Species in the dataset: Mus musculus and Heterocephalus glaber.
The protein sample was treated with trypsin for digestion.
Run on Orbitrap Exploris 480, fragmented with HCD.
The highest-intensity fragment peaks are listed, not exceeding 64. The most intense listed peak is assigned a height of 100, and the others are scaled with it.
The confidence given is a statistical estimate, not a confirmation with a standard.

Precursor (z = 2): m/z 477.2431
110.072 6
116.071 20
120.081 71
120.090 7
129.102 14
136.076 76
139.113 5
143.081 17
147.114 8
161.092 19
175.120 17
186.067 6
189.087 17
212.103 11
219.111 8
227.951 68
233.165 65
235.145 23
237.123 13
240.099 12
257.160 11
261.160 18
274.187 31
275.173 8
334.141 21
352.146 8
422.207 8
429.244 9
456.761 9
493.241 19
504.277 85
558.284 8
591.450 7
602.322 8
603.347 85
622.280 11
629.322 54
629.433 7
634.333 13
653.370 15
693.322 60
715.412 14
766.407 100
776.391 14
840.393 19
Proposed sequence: LFAEAM[Oxidation]QK
Conf.: very high
Modifications: oxidation on M6
Formula: C42H68N10O13S
Calculated mass: 952.4688 Da
Mass error: +3.0 ppm
Cleavages seen: 7 of 7
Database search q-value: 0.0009
Measured neutral mass: 952.472 Da
Stretches of unproven order: none
Peak identities: 120.081 imm(F), 233.165 a2, 693.322 y6, 629.322 y6-CH4SO, 840.393 y7, 493.241 y4, 261.160 b2, 129.102 y1-H2O, 776.391 y7-CH4SO, 257.160 y2-H2O, 622.280 y5, 429.244 y4-CH4SO, 147.114 y1, 275.173 y2, 422.207 y3